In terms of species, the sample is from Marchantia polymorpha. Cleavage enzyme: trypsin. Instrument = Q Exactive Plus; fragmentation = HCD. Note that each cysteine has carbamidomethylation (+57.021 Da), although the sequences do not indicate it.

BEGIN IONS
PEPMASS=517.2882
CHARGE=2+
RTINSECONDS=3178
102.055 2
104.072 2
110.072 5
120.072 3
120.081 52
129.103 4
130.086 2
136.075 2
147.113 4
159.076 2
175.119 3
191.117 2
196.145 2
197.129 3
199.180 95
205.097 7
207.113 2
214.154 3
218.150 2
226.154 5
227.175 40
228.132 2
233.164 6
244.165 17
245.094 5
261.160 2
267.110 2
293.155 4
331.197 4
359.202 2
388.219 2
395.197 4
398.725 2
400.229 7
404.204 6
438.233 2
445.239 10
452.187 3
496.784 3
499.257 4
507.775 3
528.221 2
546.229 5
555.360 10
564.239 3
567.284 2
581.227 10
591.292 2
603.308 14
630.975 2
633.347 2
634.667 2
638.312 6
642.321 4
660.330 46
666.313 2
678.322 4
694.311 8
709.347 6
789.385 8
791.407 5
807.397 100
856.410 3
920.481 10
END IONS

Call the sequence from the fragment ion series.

A neutral mass of 1032.562 Da follows from the precursor at m/z 517.2882 with charge 2+.

The y series goes from the C-terminus, and its starting value is water plus a proton (19.018):
y1 147.113: +128.095 = K
y2 244.165: +97.052 = P
y3 331.197: +87.032 = S
y4 388.219: +57.022 = G
y5 445.239: +57.020 = G
y7 603.308: +158.069 = possibly A + S, or G + T
y8 660.330: +57.022 = G
y9 807.397: +147.067 = F
y10 920.481: +113.084 = L/I
Intact peptide (MH+) less the final y ion: 113.09 = L/I

Partial sequence: LLFG<158.069>GGSPK. Read L as L or I.

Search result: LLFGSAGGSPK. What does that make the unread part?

158.069 Da is SA, whose residues add up to 158.069.
The peptide's calculated mass is 1032.560 Da.

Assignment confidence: confident, 99%
What each peak is:
m/z 120.081: Imm-F
m/z 129.103: y1-H2O
m/z 130.086: y1-NH3
m/z 147.113: y1
m/z 159.076: internal SA
m/z 199.180: a2
m/z 205.097: internal FG
m/z 226.154: y2-H2O
m/z 227.175: b2
m/z 233.164: internal LF-CO
m/z 244.165: y2
m/z 261.160: internal LF
m/z 293.155: y7-H2O++
m/z 331.197: y3
m/z 388.219: y4
m/z 395.197: y9-H2O++
m/z 404.204: y9++
m/z 445.239: y5
m/z 603.308: y7
m/z 642.321: y8-H2O
m/z 660.330: y8
m/z 789.385: y9-H2O
m/z 807.397: y9
m/z 920.481: y10